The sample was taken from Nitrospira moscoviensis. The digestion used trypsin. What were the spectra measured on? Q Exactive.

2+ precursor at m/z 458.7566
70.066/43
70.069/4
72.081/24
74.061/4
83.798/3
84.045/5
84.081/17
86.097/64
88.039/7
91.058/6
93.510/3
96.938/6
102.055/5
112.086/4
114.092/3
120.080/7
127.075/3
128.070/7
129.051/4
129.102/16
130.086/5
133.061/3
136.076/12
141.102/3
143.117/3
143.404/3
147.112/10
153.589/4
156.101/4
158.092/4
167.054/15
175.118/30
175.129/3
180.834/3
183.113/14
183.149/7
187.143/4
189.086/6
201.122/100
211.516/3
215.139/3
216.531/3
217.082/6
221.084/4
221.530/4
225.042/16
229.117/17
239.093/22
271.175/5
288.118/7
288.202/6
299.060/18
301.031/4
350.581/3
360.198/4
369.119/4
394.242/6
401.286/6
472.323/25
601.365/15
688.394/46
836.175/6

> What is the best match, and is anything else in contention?
* DLSEALLR, probability 99%

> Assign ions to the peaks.
* 201.122 = a(2)
* 86.097 = Imm-L/I
* 688.394 = y(6)
* 175.118 = y(1)
* 472.323 = y(4)
* 229.117 = b(2)
* 601.365 = y(5)
* 88.039 = a(1)
* 288.118 = SEA internal
* 288.202 = y(2)
* 217.082 = SE internal
* 189.086 = SE-CO internal
* 401.286 = y(3)
* 102.055 = Imm-E
* 84.045 = Imm-E-H2O
* 271.175 = y(2)-NH3
* 112.086 = Imm-R-NH3
* 158.092 = y(1)-NH3

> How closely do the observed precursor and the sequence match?
With a calculated m/z of 458.7585, the error comes to -4.2 ppm.